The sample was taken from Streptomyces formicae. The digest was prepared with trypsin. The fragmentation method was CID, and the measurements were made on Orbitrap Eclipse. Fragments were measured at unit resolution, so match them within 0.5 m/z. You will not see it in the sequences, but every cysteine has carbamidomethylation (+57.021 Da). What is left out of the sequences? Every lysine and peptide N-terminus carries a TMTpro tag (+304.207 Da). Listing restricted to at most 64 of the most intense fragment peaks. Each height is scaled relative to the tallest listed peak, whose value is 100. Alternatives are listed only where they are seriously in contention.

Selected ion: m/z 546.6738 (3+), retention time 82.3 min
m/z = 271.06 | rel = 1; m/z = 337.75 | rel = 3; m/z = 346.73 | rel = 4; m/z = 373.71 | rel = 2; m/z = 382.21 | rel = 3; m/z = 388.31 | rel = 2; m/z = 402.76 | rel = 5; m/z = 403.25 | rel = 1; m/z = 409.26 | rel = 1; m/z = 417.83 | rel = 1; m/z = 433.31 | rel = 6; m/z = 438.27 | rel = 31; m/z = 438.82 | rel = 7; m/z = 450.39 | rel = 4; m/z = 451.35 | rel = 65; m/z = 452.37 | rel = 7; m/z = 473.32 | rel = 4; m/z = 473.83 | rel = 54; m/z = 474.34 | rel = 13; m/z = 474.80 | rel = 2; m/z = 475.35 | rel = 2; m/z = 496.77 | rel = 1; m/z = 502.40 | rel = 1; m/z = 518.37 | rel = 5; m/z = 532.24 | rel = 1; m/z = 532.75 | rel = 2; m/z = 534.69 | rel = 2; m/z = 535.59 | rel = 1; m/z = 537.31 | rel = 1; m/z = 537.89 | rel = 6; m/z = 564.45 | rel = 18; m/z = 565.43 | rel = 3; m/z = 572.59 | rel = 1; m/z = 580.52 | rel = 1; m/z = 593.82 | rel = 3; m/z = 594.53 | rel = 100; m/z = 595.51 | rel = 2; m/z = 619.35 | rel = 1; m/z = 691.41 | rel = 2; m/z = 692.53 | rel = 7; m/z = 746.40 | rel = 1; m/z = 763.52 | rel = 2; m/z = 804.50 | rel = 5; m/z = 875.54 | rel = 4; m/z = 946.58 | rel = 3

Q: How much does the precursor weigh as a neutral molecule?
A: 1637.000 Da, found by subtracting 1.00728 from the m/z and multiplying the difference by 3.

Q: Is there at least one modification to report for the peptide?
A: Negative.

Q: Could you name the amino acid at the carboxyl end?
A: Lysine [K].

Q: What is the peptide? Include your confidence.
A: SVAEIAAQLK
Probability correct: 99%
Also possible: nothing close

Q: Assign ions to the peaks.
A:
451.35,y1
564.45,y2
692.53,y3
763.52,y4
691.41,b4
804.50,b5
402.76,b5^2
875.54,b6
438.27,b6^2
946.58,b7
473.83,b7^2
537.89,b8^2
594.53,b9^2
433.31,y1-H2O
473.32,b2-H2O
452.37,y1 M+1

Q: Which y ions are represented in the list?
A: y1, y2, y3 and y4.

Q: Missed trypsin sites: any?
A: None.

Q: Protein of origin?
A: Multi-component regulatory system-3 (KY5_7162, A0A291QK35), residues 67 to 76.